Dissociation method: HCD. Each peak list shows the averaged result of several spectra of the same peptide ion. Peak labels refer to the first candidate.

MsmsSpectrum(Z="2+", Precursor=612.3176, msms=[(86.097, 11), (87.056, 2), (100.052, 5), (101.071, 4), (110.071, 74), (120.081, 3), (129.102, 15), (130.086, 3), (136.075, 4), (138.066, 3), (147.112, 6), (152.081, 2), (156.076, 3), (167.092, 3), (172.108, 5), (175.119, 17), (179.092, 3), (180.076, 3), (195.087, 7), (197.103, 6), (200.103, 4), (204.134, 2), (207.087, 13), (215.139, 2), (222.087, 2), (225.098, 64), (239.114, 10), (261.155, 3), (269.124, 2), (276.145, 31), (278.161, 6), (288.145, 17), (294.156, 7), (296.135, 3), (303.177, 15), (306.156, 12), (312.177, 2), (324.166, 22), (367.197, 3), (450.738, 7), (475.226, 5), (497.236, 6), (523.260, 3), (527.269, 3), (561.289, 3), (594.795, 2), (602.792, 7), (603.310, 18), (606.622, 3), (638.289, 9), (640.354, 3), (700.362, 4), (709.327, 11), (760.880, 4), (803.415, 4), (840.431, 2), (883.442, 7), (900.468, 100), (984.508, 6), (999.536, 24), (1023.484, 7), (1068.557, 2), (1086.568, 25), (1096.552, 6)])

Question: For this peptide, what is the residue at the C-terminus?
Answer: R, that is, arginine.

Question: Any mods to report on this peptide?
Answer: No, nothing to report.

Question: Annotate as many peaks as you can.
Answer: 175.119 = y1 +R | 312.177 = y2 +H | 527.269 = y4 +NT | 640.354 = y5 +I | 803.415 = y6 +Y | 900.468 = y7 +P | 450.738 = y7^2+ | 999.536 = y8 +V | 1086.568 = y9 +S | 225.098 = b2 +HS | 324.166 = b3 +V | 883.442 = y7-NH3 | 1068.557 = y9-H2O | 207.087 = b2-H2O | 306.156 = b3-H2O | 197.103 = a2 | 603.310 = parent-H2O^2+ | 239.114 = int(TH) | 86.097 = imm. L/I | 87.056 = imm. N | 110.071 = imm. H | 136.075 = imm. Y

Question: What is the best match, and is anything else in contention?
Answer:
1) HSVPYINTHR	very strong

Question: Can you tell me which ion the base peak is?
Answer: The annotation at m/z 900.468 is y7, which stands for the last 7 residues (PYINTHR), charge 1+.

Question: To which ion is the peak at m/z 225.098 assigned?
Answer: m/z 225.098 is due to b2, that is, the first 2 residues (HS), charge 1+.

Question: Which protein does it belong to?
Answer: Amino-acid acetyltransferase (argA, P0A6C5), residues 15 to 24.

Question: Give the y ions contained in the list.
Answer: y1, y2, y4, y5, y6, y7, y8 and y9.